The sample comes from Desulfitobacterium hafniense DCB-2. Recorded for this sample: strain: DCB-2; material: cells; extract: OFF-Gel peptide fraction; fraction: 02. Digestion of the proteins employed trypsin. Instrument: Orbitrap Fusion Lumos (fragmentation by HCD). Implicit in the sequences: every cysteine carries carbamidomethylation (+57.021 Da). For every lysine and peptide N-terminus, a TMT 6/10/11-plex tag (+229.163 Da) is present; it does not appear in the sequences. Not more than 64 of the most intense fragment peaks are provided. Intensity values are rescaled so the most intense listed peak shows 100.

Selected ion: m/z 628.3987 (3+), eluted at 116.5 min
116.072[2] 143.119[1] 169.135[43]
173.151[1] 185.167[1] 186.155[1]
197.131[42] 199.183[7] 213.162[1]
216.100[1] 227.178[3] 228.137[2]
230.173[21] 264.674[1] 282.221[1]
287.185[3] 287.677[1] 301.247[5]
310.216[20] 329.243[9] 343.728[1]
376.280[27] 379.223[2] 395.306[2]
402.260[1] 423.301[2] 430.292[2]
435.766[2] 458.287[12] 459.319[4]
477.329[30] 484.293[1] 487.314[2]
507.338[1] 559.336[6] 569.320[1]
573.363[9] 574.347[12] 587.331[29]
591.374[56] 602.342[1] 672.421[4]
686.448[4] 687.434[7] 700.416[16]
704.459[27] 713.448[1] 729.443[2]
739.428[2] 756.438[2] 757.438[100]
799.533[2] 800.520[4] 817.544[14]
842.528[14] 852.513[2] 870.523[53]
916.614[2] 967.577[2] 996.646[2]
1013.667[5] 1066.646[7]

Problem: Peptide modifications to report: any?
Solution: The answer is no.

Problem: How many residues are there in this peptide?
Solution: A total of 13 residues.

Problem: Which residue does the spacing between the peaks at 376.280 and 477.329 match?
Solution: The difference is 101.049, which corresponds to threonine (T), residue mass 101.048.

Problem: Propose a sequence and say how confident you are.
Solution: VEELGIPVLLNTK
Estimated probability: 0.99

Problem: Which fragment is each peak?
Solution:
757.44	b5
591.37	y3
870.52	b6
169.14	internal PV-CO
197.13	internal PV
477.33	y2
587.33	b3
704.46	y4
376.28	y1
230.17	intact tag
310.22	internal IPV
700.42	b4
817.54	y5
842.53	a6
574.35	y3-NH3
458.29	b2
573.36	y3-H2O
329.24	b1
199.18	internal LL-CO
687.43	y4-NH3
1066.65	b8
559.34	a3
301.25	a1
1013.67	y7
800.52	y5-NH3
459.32	y2-H2O
672.42	a4
686.45	y4-H2O
287.19	y3-H2O^2
227.18	internal LL
916.61	y6
852.51	b6-H2O
430.29	a2
739.43	b5-H2O
967.58	b7
729.44	a5
423.30	internal IPVL
799.53	y5-H2O
228.14	internal LN
996.65	y7-NH3
507.34	y7^2
216.10	internal NT
185.17	internal VL-CO
343.73	y4-H2O^2
569.32	b3-H2O
213.16	internal VL
287.68	y3-NH3^2

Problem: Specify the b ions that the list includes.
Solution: b1, b2, b3, b4, b5, b6, b7 and b8.

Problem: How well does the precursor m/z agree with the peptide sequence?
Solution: Computed m/z 628.3921, giving +10.5 ppm error.

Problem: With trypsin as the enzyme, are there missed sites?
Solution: None present.